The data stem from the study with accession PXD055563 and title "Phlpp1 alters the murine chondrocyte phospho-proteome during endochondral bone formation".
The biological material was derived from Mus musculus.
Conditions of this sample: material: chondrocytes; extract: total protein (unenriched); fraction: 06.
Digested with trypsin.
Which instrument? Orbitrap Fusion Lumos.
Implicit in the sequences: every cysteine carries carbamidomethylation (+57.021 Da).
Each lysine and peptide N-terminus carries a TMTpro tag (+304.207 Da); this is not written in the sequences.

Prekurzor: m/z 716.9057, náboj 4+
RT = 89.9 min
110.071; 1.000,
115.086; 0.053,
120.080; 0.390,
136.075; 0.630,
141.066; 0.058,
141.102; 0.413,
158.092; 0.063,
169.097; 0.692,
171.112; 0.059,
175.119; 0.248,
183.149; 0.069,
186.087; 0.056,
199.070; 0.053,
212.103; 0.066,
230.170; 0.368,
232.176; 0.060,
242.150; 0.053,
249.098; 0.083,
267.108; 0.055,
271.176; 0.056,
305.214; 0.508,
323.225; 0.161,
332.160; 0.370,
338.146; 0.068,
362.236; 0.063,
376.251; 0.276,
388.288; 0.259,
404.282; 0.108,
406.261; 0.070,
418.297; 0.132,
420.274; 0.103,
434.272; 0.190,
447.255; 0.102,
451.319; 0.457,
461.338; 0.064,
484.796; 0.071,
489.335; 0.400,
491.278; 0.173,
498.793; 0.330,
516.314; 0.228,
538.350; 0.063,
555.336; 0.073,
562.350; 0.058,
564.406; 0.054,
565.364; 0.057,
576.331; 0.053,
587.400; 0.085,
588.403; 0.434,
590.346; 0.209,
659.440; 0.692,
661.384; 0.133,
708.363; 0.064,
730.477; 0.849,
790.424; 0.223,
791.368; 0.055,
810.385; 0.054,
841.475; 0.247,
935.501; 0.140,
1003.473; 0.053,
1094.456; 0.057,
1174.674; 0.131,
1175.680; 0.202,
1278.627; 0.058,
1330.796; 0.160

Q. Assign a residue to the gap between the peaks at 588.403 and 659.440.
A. Spacing 71.037 -> alanine (A), residue mass 71.037.

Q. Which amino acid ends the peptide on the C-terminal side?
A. Lysine, written K.

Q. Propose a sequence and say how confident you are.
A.
1. ALVAAHELLCDKPEEEK	0.99

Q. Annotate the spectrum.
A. immonium H at 110.071; b5+ at 730.477; b4+ at 659.440; cleaved tag at 305.214; y1+ at 451.319; b3+ at 588.403; b2+ at 489.335; b7++ at 498.793; b1+ at 376.251; b6++ at 434.272; y5+ at 935.501; b8++ at 555.336; int(AHE) at 338.146; a2+ at 461.338; int(CDK) at 708.363; y2-H2O+ at 562.350; int(VAA) at 242.150

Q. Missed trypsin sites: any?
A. No missed cleavages.

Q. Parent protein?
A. CCAAT/enhancer-binding protein zeta (Cebpz, P53569), residues 365 to 381.

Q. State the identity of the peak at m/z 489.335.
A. m/z 489.335 corresponds to b2+, i.e. the first 2 residues (AL), charge 1+.